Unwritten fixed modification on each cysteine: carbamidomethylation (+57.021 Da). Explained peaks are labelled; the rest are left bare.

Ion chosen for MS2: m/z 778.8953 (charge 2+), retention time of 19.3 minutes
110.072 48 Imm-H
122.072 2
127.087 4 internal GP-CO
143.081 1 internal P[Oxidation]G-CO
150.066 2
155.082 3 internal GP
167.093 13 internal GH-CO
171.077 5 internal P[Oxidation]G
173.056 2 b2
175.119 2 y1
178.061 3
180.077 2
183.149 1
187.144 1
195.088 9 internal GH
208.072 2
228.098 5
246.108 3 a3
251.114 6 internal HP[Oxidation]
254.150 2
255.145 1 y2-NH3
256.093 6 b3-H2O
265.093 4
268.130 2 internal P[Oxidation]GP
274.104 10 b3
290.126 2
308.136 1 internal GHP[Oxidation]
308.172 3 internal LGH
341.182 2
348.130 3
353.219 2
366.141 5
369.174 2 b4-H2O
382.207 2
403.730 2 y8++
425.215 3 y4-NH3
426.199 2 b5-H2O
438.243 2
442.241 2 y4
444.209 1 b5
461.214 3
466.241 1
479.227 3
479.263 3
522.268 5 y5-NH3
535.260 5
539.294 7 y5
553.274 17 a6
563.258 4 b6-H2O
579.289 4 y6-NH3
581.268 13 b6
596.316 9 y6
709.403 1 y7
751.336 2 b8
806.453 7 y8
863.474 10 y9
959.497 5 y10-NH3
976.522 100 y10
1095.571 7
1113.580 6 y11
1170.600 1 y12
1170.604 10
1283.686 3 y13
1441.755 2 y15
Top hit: DGTLGHP[Oxidation]GPIGPP[Oxidation]GPR
Confidence in the match: moderate, 75%
Other possibilities: none of these - very weak, 25%
Precursor neutral mass: 1555.776 Da

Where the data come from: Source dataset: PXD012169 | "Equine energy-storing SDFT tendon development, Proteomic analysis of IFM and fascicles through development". The sample is from Equus caballus. Conditions of this sample: material: superficial digital flexor tendon fascicles; time: 1-2 years. The proteins underwent trypsin digestion. MS instrument: Q Exactive.